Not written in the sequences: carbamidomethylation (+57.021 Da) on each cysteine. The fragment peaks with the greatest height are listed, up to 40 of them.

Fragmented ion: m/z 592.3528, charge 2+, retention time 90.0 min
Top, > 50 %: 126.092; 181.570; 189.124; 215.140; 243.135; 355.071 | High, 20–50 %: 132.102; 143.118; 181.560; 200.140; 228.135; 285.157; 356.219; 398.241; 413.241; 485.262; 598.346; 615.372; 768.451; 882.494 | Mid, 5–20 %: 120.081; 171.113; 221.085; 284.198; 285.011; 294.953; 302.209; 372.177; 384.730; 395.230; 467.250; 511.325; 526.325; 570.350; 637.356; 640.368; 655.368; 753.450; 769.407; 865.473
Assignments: {"immonium K(ac)-NH3": 126.092, "y(1)": 132.102, "immonium K(ac)": 143.118, "y(2)-H2O": 171.113, "y(2)": 189.124, "internal NI-CO": 200.140, "a(2)": 215.140, "internal NI": 228.135, "b(2)": 243.135, "y(3)-H2O": 284.198, "internal K(+42.01)N": 285.157, "y(3)": 302.209, "b(3)": 356.219, "internal ELE": 372.177, "b(6)^2": 384.730, "internal ELK(+42.01)-H2O": 395.230, "y(4)-H2O": 398.241, "internal ELK(+42.01)": 413.241, "b(4)-H2O": 467.250, "b(4)": 485.262, "internal LK(+42.01)NI": 511.325, "internal LELK(+42.01)": 526.325, "a(5)": 570.350, "b(5)": 598.346, "b(6)": 768.451, "b(7)-NH3": 865.473, "b(7)": 882.494}
Candidate sequences:
1) IELELK(+42.01)NIGL, probability 99%
Monoisotopic mass: 1182.6860 Da | Explained intensity: 73% | Backbone bonds with an ion: 8 of 9 | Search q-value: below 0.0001 | Protein's organism: Saccharomyces cerevisiae | Measured neutral mass: 1182.691 Da | Stretches of unproven order: I1-E2

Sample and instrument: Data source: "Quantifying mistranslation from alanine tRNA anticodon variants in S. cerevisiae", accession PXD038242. In terms of species, the sample is from Saccharomyces cerevisiae. Recorded for this sample: material: cells; medium: medium lacking leucine and uracil. enzyme=trypsin. Spectra from Orbitrap Eclipse, fragmentation method HCD.